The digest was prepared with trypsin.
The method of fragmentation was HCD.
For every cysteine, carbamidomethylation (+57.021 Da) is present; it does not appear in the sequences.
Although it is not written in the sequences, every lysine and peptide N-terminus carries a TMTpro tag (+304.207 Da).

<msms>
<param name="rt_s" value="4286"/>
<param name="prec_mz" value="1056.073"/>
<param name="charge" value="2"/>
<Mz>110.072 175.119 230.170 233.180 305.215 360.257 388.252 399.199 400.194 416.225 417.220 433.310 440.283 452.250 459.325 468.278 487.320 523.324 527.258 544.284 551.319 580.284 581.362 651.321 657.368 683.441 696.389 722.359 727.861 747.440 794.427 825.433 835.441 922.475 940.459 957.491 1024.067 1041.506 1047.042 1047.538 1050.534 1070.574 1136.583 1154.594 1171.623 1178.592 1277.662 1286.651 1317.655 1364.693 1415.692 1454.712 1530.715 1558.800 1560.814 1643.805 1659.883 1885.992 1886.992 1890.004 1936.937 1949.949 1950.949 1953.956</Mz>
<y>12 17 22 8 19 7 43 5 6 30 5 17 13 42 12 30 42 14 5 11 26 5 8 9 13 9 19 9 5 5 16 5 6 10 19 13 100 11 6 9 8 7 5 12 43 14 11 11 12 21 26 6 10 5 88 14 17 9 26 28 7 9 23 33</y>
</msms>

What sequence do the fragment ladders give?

The precursor at m/z 1056.073, charge 2+, has a neutral mass of 2110.131 Da.

Start at 19.018 (water plus a proton) and follow the y series from the C-terminus:
y1 175.119: +156.101 = R
y3 417.220: +242.101 = tentatively N + Q, order unknown
y4 580.284: +163.064 = Y
y5 651.321: +71.037 = A
y6 722.359: +71.038 = A
y7 835.441: +113.082 = L/I
y8 922.475: +87.034 = S
y9 1050.534: +128.059 = Q
y10 1178.592: +128.058 = Q
y11 1277.662: +99.070 = V
y12 1364.693: +87.031 = S
y14 1560.814: +196.121 = tentatively P + V, order unknown
y15 1659.883: +99.069 = V
Difference between MH+ and the last y ion: 451.26 = M(+15.99) with the terminal +304.21

b ladder, read from the N-terminal end, beginning with a proton (1.007):
b1 452.250: +451.243 = M(+15.99) with the terminal +304.21
b2 551.319: +99.069 = V
b4 747.440: +196.121 = tentatively P + V, order unknown

What the steps support is M(+15.99)V[gap 196.121]SVQQSLAAY[gap 242.101]R; they leave the rest open. I and L are not distinguished.

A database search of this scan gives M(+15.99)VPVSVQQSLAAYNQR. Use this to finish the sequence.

PV weighs 196.121, for the gap of 196.121.
NQ weighs 242.102, for the gap of 242.101.
Calculated mass 2110.117 Da; observed 2110.131 Da.

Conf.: 0.90
Annotated peaks: y1 (175.119); y3 (417.220); y4 (580.284); y5 (651.321); y6 (722.359); y7 (835.441); y8 (922.475); y9 (1050.534); y10 (1178.592); y11 (1277.662); y12 (1364.693); y14 (1560.814); y15 (1659.883); b1 (452.250); b2 (551.319); b4 (747.440); y3-NH3 (400.194); b2-CH4SO (487.320); b4-CH4SO (683.441); a2 (523.324); parent-CH4SO²⁺ (1024.067); cleaved tag (305.215)